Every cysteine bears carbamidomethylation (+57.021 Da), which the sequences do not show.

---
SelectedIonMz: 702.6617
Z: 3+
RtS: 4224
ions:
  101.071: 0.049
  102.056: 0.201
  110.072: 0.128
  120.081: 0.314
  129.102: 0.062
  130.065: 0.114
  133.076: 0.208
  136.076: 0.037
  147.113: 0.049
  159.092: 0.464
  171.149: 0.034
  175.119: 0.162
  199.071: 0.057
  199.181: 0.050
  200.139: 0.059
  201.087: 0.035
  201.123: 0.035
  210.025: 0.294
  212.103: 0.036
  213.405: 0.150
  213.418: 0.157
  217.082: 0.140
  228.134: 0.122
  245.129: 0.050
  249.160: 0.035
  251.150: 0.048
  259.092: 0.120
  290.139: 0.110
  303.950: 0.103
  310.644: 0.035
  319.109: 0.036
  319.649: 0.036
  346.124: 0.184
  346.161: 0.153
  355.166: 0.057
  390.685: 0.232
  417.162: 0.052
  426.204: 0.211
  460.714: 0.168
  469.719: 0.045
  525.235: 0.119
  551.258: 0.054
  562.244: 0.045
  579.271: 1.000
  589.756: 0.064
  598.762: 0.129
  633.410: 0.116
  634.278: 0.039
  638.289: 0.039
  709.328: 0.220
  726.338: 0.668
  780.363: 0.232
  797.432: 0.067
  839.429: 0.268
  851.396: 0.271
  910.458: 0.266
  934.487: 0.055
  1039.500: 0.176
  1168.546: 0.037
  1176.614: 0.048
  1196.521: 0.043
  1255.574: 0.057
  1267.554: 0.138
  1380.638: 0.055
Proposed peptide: HVEGQSAAASEEALFPFCR [99%]
Elemental formula: C91H136N26O30S
Calculated monoisotopic mass: 2104.9636 Da
Precursor mass error: -0.2 ppm
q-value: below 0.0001
Organism: Mus musculus
Measured neutral mass: 2104.963 Da
Order not fixed by the main ion series: H1-G4, P16-C18
Ions assigned:
579.271,y4
726.338,y5
120.081,imm. F
851.396,b9
839.429,y6
910.458,y7
780.363,b8
390.685,b8++
709.328,b7
426.204,b9++
102.056,imm. E
346.124,int SEE
1039.500,y8
460.714,b10-H2O++
175.119,y1
346.161,b7-H2O++
217.082,int SE
1267.554,b13
598.762,b12++
110.072,imm. H
259.092,int EE
525.235,b11-H2O++
290.139,y4++
589.756,b12-H2O++
1255.574,y10
355.166,b7++
199.071,int SE-H2O
1380.638,b14
551.258,b5
417.162,int ASEE
245.129,int FP
101.071,imm. Q
469.719,b10++
562.244,y4-NH3
1196.521,b12
634.278,b13++
638.289,b6
1168.546,y9
212.103,b4++
319.649,b6++
201.087,int EA
310.644,b6-H2O++

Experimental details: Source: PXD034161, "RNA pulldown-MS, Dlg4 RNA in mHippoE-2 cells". Species: Mus musculus. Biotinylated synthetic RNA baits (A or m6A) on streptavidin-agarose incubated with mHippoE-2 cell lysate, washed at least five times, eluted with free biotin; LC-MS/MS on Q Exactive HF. Sample details: strain: mHippoE-2; material: hippocampal cell line lysate; extract: RNA pulldown, streptavidin-agarose, biotin elution. Cleavage enzyme: trypsin. MS/MS acquired on Q Exactive HF.